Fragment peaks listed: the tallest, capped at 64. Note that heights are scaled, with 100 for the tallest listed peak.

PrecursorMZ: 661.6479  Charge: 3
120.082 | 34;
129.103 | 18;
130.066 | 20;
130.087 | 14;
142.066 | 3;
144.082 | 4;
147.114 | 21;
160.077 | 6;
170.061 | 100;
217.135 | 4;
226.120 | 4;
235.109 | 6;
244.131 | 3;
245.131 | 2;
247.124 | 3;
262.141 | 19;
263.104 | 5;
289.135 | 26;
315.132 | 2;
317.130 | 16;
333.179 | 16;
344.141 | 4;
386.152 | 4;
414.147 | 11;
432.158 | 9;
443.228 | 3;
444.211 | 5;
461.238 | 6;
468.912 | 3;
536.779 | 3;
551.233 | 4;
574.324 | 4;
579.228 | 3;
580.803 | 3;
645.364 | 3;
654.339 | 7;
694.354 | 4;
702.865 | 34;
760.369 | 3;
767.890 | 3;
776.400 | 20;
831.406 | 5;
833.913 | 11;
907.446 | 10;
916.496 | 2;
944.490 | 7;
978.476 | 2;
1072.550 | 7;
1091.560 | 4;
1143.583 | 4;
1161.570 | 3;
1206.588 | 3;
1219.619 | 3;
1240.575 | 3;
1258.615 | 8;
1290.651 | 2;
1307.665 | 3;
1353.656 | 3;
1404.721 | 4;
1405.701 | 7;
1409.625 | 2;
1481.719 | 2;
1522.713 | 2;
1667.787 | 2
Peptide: not identified
Measured neutral mass: 1981.922 Da

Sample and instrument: Digestion protease: trypsin. The instrument was Orbitrap Exploris 480, and the fragmentation method was HCD.